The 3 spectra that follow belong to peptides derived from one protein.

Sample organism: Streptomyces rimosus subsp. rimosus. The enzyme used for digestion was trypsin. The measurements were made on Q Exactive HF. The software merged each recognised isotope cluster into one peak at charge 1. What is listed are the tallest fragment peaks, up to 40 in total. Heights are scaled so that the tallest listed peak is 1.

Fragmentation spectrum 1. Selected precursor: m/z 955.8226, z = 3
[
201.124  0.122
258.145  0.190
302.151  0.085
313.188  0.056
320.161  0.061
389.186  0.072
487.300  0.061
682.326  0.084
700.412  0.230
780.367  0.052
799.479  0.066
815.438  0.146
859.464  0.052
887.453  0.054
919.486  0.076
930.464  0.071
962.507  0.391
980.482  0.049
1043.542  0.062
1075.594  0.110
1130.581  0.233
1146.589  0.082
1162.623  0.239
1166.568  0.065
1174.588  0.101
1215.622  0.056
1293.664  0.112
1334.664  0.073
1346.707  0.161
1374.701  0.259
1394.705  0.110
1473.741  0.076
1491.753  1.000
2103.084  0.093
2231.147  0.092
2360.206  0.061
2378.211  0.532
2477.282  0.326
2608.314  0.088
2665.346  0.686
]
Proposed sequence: TVGMVFQRPNPFPTMSIFDNVAAGLR
Estimated confidence: 99%
Fragment matches: 487.300 (y5); 700.412 (y7); 815.438 (y8); 962.507 (y9); 1075.594 (y10); 1162.623 (y11); 1293.664 (y12); 1394.705 (y13); 1491.753 (y14); 2103.084 (y19); 2231.147 (y20); 2378.211 (y21); 2477.282 (y22); 2608.314 (y23); 2665.346 (y24); 201.124 (b2); 258.145 (b3); 389.186 (b4); 919.486 (b8); 1130.581 (b10); 1374.701 (b12); 2360.206 (y21-H2O); 1346.707 (a12); 313.188 (internal AAGL)

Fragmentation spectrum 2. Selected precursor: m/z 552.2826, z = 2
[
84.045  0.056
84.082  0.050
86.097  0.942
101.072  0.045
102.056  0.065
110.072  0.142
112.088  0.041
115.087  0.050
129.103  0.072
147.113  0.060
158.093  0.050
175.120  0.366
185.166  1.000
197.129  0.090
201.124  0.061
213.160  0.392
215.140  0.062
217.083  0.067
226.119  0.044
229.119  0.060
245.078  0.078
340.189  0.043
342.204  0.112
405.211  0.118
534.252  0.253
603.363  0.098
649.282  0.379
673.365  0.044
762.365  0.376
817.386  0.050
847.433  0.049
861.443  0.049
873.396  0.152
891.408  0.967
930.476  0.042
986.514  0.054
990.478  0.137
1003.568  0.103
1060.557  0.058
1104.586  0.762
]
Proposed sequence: LVEIDETER
Estimated confidence: 99%
Fragment matches: 175.120 (y1); 405.211 (y3); 534.252 (y4); 649.282 (y5); 762.365 (y6); 891.408 (y7); 990.478 (y8); 213.160 (b2); 342.204 (b3); 158.093 (y1-NH3); 873.396 (y7-H2O); 185.166 (a2); 201.124 (internal VE-CO); 217.083 (internal DE-CO); 229.119 (internal VE); 245.078 (internal DE); 84.045 (immonium E-H2O); 86.097 (immonium L/I); 102.056 (immonium E); 112.088 (immonium R-NH3)

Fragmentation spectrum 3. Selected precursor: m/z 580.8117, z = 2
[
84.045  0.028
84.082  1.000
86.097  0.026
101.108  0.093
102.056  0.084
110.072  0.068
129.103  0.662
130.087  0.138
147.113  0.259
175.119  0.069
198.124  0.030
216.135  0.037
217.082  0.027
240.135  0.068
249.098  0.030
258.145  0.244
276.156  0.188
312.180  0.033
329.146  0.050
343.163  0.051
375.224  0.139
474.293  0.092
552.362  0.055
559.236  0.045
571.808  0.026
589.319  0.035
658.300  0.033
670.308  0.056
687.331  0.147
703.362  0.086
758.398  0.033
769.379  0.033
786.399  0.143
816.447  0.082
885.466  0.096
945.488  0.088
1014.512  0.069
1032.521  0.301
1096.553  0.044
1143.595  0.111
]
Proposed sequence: KSELNDVVEK
Estimated confidence: 99%
Fragment matches: 147.113 (y1); 276.156 (y2); 375.224 (y3); 474.293 (y4); 589.319 (y5); 703.362 (y6); 816.447 (y7); 945.488 (y8); 1032.521 (y9); 216.135 (b2); 687.331 (b6); 786.399 (b7); 885.466 (b8); 1014.512 (b9); 129.103 (y1-H2O); 130.087 (y1-NH3); 258.145 (y2-H2O); 198.124 (b2-H2O); 670.308 (b6-NH3); 769.379 (b7-NH3); 101.108 (a1); 571.808 (parent-H2O++); 217.082 (internal SE); 329.146 (internal NDV); 343.163 (internal LND); 84.045 (immonium E-H2O); 84.082 (immonium K-NH3); 86.097 (immonium L/I); 102.056 (immonium E)

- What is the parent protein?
  Phosphate import ATP-binding protein PstB (pstB, A0ABY3Z2T0).

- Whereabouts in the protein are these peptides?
  TVGMVFQRPNPFPTMSIFDNVAAGLR (86-111), KSELNDVVEK (118-127), LVEIDETER (231-239).

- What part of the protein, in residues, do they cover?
  45 of 258 residues (17%).